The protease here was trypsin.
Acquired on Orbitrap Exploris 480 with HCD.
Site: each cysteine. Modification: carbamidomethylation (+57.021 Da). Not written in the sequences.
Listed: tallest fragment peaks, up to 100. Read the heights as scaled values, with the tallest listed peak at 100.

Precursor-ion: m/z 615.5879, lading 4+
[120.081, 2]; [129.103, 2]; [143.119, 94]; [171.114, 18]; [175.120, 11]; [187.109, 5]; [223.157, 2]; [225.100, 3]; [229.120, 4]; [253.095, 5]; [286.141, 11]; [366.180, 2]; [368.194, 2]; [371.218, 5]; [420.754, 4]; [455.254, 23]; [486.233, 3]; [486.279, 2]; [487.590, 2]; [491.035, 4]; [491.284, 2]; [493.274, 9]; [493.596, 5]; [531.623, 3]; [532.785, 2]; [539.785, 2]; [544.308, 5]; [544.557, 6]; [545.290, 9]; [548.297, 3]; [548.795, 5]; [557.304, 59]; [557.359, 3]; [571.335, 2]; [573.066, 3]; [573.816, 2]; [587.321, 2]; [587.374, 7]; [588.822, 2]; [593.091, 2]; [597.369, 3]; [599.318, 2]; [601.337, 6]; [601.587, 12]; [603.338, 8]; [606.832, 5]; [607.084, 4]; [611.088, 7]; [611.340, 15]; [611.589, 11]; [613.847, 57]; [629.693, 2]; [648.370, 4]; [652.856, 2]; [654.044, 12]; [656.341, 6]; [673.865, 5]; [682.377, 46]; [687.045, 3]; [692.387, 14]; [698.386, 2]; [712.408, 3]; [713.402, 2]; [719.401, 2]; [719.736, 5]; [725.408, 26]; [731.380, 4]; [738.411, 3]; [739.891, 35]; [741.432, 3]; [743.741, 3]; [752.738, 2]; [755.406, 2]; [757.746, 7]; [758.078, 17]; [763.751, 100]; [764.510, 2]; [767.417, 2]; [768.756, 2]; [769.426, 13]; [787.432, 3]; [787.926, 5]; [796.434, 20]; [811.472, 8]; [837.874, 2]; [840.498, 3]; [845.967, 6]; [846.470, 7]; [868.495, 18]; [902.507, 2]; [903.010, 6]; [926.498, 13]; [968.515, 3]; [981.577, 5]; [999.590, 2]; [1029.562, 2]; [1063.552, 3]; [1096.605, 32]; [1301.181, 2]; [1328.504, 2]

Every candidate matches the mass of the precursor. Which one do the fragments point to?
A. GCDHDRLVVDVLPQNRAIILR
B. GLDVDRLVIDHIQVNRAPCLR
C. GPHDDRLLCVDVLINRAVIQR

The answer is GLDVDRLVIDHIQVNRAPCLR, option B. Ion matches (b and y): 2 for A, 23 for B and 2 for C.

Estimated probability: 99%
Ion assignments:
175.120: y1 +R
545.290: y4 +PCL
493.274: y8^2
557.304: y9^2 +Q
613.847: y10^2 +I
682.377: y11^2 +H
455.254: y11^3
739.891: y12^2 +D
493.596: y12^3
796.434: y13^2 +I
845.967: y14^2 +V
902.507: y15^2 +L
654.044: y16^3 +R
692.387: y17^3 +D
725.408: y18^3 +V
544.308: y18^4
763.751: y19^3 +D
573.066: y19^4
601.337: y20^4 +L
171.114: b2 +GL
286.141: b3 +D
656.341: b6 +VDR
769.426: b7 +L
868.495: b8 +V
981.577: b9 +I
1096.605: b10 +D
755.406: y6-NH3
968.515: y8-NH3
548.795: y9-NH3^2
673.865: y11-NH3^2
731.380: y12-NH3^2
787.926: y13-NH3^2
1029.562: y17-NH3^2
143.119: a2
741.432: a7
840.498: a8
611.088: precursor-H2O^4
611.340: precursor-NH3^4
225.100: internal DH-CO
229.120: internal LD
253.095: internal DH
366.180: internal IDH
486.233: internal DVDR
544.557: y18^4 M+1
601.587: y20^4 M+1
611.589: precursor-NH3^4 M+1
846.470: y14^2 M+1